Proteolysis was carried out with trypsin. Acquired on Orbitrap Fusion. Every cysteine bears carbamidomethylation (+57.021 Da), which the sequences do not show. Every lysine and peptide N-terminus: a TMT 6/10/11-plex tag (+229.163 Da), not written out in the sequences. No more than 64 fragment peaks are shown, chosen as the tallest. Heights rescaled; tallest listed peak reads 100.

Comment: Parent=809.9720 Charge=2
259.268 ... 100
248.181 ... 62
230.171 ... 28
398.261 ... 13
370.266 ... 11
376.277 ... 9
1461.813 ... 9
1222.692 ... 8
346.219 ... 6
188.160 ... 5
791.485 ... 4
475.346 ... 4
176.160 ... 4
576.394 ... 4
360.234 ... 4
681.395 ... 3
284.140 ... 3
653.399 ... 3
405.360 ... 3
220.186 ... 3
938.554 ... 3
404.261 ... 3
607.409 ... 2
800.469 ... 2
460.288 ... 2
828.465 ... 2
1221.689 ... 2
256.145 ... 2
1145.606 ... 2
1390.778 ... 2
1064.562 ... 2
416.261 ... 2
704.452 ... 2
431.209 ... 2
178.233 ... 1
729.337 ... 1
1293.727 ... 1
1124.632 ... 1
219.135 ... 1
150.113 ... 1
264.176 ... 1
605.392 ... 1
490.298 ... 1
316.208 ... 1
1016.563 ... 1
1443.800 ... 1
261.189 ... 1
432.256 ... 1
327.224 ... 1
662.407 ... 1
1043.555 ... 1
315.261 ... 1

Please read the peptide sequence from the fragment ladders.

Precursor at m/z 809.9720 and 2+, hence neutral mass 1617.929 Da.

y ions: C-terminus first, starting mass water plus a proton (19.018):
y1 376.277: +357.259 = K(+229.16)
y2 475.346: +99.069 = V
y3 576.394: +101.048 = T
y4 704.452: +128.058 = Q
y5 791.485: +87.033 = S
y6 938.554: +147.069 = F
y7 1124.632: +186.078 = W
y8 1221.689: +97.057 = P
Last y ion to whole peptide (MH+): 397.25 = a gap, perhaps A + P, after taking off the terminal +229.16

Here is the b series, read from the N-terminus and starting from a proton (1.007):
b1 327.224: +326.217 = P with the terminal +229.16
b2 398.261: +71.037 = A
b4 681.395: +283.134 = a gap, perhaps P + W
b5 828.465: +147.070 = F
b7 1043.555: +215.090 = a gap, perhaps N + T, or Q + S
MH+ less water exceeds the last b ion by 557.37, corresponding to an open gap

The matched peptide is PAPWFSQTVK, calculated mass 1617.928 Da.

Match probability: 0.99
Peaks accounted for:
230.17  whole tag
327.22  b1+
370.27  a2+
376.28  y1+
398.26  b2+
475.35  y2+
576.39  y3+
653.40  a4+
681.40  b4+
704.45  y4+
791.49  y5+
800.47  a5+
828.47  b5+
938.55  y6+
1043.56  b7+
1124.63  y7+
1221.69  y8+